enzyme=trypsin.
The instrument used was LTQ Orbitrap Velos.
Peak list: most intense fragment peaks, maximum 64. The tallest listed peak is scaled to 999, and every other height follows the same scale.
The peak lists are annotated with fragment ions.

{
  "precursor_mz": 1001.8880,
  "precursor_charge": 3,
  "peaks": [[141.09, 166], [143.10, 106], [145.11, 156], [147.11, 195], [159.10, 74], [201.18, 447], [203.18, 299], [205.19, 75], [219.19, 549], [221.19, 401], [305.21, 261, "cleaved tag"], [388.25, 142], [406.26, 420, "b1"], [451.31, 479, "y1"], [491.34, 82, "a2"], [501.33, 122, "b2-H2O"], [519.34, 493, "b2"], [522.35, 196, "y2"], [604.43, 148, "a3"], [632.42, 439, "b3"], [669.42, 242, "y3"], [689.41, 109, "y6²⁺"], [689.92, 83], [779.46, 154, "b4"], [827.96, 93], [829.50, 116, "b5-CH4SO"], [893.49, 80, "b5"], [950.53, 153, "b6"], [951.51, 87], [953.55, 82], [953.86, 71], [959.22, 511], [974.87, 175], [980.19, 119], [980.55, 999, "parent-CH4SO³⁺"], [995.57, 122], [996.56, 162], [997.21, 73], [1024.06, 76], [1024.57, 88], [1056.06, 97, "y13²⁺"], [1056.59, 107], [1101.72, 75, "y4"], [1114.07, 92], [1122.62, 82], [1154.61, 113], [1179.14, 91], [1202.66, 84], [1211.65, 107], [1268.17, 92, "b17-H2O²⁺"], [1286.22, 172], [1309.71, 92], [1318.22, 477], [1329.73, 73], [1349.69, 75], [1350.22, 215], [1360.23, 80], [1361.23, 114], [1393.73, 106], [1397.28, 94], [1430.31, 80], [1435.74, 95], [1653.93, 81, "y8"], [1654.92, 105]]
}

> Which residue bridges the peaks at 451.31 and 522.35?
A gap of 71.04 fits alanine (A), residue mass 71.04.

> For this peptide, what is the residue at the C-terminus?
Lysine (K).

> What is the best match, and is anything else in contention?
- [iTRAQ8plex]-TIIM[Oxidation]NGPM[Oxidation]GVFEFEK[iTRAQ8plex]FAK[iTRAQ8plex] - high